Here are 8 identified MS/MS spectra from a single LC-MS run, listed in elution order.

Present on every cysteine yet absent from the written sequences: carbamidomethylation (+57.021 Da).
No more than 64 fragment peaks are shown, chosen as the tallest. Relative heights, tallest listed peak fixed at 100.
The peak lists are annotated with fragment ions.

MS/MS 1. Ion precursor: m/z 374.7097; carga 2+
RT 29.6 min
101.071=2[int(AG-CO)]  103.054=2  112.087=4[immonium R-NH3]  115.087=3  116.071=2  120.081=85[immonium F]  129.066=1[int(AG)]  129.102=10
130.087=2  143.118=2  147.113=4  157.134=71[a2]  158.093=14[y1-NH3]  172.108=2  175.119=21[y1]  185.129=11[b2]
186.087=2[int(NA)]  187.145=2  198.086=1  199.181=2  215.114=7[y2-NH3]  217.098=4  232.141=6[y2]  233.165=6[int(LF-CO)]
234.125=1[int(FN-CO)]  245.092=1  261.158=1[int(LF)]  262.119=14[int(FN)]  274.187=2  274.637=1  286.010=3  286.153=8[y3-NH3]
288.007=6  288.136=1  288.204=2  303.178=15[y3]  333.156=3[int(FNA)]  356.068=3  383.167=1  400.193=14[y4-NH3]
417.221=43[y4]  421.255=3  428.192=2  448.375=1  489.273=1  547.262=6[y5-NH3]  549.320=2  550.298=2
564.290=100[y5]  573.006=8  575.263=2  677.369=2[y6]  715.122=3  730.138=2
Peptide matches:
1. ALFNAGR | very high, 99%
Precursor mass error: +2.8 ppm
Backbone bonds with an ion: 6 of 6
Protein: TPR protein (TPE_1922, S6A4F4)
Protein positions: 199-205
Stretches of unproven order: none

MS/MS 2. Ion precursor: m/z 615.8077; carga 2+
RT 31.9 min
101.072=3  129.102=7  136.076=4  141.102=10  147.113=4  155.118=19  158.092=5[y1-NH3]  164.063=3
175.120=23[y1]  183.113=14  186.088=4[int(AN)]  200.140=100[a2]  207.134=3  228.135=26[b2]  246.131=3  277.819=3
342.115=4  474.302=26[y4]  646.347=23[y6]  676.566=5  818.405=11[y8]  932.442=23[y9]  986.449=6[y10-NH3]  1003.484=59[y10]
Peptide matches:
1. NIANGDGDLSVR | very high, 99%
Precursor mass error: +0.7 ppm
Backbone bonds with an ion: 6 of 11
Protein: Methyl-accepting chemotaxis protein (TPE_0925, S6A3B7)
Protein positions: 333-344
Stretches of unproven order: N1-I2, G5-D6, G7-D8, L9-V11

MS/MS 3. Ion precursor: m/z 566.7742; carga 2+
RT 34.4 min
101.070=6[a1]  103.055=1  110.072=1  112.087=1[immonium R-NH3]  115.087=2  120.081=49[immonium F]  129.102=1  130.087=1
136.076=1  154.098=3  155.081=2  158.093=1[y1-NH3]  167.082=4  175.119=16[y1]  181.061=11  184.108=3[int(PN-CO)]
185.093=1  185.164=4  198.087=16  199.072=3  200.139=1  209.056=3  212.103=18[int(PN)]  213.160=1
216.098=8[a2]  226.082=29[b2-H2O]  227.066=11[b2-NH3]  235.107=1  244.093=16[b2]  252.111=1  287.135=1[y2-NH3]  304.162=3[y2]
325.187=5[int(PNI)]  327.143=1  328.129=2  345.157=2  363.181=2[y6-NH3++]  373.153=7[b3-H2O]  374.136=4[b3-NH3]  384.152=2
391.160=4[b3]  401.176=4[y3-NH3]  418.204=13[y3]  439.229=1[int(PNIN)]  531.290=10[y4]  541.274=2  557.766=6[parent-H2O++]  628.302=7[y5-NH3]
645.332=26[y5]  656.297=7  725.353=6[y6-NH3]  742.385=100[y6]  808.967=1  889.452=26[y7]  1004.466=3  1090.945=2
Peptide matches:
1. QDFPNINER | very high, 99%
Precursor mass error: +2.6 ppm
Backbone bonds with an ion: 7 of 8
Protein: Chemotaxis protein CheY (cheY, S6A8C5)
Protein positions: 5-13
Stretches of unproven order: Q1-D2

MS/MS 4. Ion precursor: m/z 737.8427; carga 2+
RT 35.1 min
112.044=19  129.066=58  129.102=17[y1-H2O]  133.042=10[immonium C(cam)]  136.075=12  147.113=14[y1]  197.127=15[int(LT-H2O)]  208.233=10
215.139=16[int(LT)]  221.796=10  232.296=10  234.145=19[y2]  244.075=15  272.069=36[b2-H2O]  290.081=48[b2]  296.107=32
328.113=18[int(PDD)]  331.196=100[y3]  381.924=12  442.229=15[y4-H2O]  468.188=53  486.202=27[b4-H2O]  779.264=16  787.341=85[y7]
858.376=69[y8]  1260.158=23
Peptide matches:
1. ECLTIAPDDEPSK | very high, 99%
Precursor mass error: +3.5 ppm
Backbone bonds with an ion: 6 of 12
Protein: Adenylate/guanylate cyclase catalytic (TPE_1197, S5ZM77)
Protein positions: 894-906
Stretches of unproven order: E1-C2, L3-I5, P7-E10

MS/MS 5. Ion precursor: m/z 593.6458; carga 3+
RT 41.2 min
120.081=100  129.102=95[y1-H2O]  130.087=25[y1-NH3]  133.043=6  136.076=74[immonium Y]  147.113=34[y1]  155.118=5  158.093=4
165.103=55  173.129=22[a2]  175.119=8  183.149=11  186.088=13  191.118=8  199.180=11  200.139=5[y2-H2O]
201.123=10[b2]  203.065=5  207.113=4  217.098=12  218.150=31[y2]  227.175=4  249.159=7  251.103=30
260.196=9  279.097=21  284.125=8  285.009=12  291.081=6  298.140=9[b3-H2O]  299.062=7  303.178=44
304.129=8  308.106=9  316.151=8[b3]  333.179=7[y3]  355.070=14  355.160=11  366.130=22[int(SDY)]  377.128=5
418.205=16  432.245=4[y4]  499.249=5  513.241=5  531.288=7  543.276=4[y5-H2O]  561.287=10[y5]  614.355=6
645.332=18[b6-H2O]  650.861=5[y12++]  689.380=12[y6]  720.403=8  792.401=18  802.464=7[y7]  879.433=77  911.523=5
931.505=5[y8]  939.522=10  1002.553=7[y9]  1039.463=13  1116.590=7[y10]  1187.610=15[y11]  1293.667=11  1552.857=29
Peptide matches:
1. LSDYLANAEIKEVDAK | very high, 99%
Precursor mass error: +3.2 ppm
Backbone bonds with an ion: 14 of 15
Protein: Neutrophil-activating protein A (TPE_0924, S5ZTE7)
Protein positions: 69-84
Stretches of unproven order: L1-S2
Probably co-isolated: FCSFNIDGAR (2+, m/z 593.77): y1 175.119, y3 303.178, b2 308.106, y4 418.205, y5 531.288, y7 792.401, y8 879.433, y9 1039.463

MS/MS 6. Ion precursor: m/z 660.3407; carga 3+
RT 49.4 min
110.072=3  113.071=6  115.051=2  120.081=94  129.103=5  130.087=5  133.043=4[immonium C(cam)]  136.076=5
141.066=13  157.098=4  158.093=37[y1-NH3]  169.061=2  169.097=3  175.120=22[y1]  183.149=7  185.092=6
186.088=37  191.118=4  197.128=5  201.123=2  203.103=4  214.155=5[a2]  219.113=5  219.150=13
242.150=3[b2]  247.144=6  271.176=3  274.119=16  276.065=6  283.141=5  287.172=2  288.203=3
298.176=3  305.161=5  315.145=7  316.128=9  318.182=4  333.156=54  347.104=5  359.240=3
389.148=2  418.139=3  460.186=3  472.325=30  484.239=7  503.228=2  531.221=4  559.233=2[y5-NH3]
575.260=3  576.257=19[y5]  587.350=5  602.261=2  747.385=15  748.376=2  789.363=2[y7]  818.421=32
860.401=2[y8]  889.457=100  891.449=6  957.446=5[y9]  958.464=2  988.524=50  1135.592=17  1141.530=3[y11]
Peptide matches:
1. QLPISGEIPSPANVPSGCR | high, 90%
Precursor mass error: +3.1 ppm
Backbone bonds with an ion: 7 of 18
Protein: Oligopeptide/dipeptide ABC transporter ATP-binding protein (TPE_2510, S5ZQP8)
Protein positions: 288-306
Stretches of unproven order: Q1-L2, P3-I8, P9-S10, N13-V14, P15-C18
Probably co-isolated: NAFVAACDLALR (2+, m/z 660.84): b2 186.088, y2 288.203, b3 333.156, y3 359.240, y4 472.325, y5 587.350, y7 818.421, y8 889.457, y9 988.524, y10 1135.592

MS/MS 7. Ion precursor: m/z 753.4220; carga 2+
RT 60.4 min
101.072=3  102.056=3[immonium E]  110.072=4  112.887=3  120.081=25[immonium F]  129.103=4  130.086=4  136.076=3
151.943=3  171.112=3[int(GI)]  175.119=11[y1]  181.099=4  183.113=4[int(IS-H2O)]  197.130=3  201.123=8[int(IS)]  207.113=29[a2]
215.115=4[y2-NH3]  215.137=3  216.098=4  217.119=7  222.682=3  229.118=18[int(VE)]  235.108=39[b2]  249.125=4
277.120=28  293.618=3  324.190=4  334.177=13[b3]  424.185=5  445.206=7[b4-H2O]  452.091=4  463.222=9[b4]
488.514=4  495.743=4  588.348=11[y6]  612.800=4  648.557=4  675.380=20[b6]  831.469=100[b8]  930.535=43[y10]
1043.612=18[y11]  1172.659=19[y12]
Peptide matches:
1. SFVELVGVSGISVGR | very high, 99%
Precursor mass error: +3.0 ppm
Backbone bonds with an ion: 8 of 14
Protein: ABC transporter permease (TPE_1913, S5ZP39)
Protein positions: 71-85
Stretches of unproven order: S1-F2, G7-V8, G10-G14

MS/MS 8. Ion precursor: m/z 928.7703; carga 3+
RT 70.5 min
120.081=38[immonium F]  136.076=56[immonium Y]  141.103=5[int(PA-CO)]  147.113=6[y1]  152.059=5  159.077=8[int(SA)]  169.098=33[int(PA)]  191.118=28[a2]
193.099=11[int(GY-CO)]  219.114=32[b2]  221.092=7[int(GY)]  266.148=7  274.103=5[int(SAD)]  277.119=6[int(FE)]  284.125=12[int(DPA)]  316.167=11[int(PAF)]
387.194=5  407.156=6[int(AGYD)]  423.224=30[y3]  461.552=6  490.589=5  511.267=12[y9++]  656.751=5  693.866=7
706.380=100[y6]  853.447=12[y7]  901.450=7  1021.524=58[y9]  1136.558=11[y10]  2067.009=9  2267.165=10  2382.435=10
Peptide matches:
1. AFANSYMLSADVSAGYDPAFPSVFEK | high, 90%
Precursor mass error: +3.7 ppm
Backbone bonds with an ion: 7 of 25
Protein: M18 family aminopeptidase (TPE_1815, S6A8R5)
Protein positions: 336-361
Stretches of unproven order: A1-F2, A3-Y16, P18-A19, P21-V23, F24-E25

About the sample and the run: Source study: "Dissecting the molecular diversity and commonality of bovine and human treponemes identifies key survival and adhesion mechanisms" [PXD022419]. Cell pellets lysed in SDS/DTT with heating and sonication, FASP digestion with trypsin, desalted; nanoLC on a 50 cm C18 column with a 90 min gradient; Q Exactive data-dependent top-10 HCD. Sample conditions: organism: Treponema pedis; material: cell pellet. Cleavage enzyme: trypsin. MS used: Q Exactive.